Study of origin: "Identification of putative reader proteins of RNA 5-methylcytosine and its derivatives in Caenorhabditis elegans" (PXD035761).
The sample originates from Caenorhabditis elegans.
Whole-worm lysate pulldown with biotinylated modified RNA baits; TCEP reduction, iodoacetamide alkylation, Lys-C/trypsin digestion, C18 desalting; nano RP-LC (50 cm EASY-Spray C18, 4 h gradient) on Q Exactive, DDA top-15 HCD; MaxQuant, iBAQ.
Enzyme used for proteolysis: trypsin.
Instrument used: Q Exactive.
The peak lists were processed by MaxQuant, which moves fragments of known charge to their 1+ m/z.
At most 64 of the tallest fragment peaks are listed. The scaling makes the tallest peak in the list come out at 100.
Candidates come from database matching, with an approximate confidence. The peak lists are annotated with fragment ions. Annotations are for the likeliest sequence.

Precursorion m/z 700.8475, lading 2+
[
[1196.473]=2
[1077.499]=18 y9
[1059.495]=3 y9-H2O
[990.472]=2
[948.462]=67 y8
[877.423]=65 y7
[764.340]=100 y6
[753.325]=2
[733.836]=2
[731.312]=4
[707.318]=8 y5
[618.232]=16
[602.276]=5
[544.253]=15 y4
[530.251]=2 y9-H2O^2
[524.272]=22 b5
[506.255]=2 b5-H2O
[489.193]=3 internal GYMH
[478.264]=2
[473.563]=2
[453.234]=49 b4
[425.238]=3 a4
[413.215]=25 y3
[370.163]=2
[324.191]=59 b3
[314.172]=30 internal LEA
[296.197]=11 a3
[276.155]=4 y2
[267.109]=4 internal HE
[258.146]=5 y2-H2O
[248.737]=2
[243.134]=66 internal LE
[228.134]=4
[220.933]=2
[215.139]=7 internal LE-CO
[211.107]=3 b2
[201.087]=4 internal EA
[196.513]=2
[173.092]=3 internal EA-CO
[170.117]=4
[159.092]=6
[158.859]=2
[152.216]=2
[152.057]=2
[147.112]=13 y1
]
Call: (-17.03)-QVLEALGYMHEK
Estimated confidence: confident, 99%
Formula: C63H97N15O19S | Calculated monoisotopic mass: 1399.6806 Da | Bonds covered: 10 of 11 | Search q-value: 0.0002 | From protein: Serine/threonine-protein kinase spk-1 (spk-1, Q03563) | Position in protein: 537-548 | Species: Caenorhabditis elegans | Observed mass: 1399.680 Da | Order not fixed by the main ion series: Q1-V2